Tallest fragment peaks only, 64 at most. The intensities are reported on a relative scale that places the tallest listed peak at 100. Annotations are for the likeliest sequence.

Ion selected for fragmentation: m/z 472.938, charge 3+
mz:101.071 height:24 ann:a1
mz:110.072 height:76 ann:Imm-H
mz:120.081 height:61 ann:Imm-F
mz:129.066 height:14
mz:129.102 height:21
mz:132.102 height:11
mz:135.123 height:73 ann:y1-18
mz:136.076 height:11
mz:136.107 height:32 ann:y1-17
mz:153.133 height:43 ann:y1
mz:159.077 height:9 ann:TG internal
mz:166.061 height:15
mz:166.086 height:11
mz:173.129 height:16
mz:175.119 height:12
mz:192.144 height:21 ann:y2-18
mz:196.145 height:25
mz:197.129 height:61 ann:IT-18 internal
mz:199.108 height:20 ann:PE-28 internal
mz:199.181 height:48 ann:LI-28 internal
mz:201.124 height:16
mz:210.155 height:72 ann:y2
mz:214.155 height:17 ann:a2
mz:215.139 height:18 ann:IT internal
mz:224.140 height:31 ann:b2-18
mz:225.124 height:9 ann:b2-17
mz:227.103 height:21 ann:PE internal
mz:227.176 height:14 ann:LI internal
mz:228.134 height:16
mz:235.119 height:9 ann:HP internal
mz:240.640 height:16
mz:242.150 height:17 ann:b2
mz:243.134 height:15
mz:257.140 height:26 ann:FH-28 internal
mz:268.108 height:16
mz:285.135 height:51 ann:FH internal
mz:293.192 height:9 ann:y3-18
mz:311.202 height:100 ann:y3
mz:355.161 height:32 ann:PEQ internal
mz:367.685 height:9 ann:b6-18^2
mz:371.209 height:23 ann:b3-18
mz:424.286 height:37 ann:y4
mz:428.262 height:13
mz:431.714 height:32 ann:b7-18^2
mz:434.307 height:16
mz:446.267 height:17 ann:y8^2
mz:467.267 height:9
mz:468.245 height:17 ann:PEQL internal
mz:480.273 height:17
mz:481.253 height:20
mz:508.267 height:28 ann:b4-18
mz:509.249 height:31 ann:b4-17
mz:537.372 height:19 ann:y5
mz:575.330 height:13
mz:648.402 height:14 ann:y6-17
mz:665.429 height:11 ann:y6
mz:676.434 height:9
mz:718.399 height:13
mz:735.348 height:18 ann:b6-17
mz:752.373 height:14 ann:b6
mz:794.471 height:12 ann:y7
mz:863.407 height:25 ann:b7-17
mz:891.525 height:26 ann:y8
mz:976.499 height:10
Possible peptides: {"QLFHPEQLITGK(+6)": 0.99}
Chemical formula: C59[13C]6H103N17O18; Cleavages seen: 9 of 11

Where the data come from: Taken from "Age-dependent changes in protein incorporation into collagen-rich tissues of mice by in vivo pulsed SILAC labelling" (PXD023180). The biological material was derived from Mus musculus. Digestion: trypsin. Fragment ions were generated by HCD.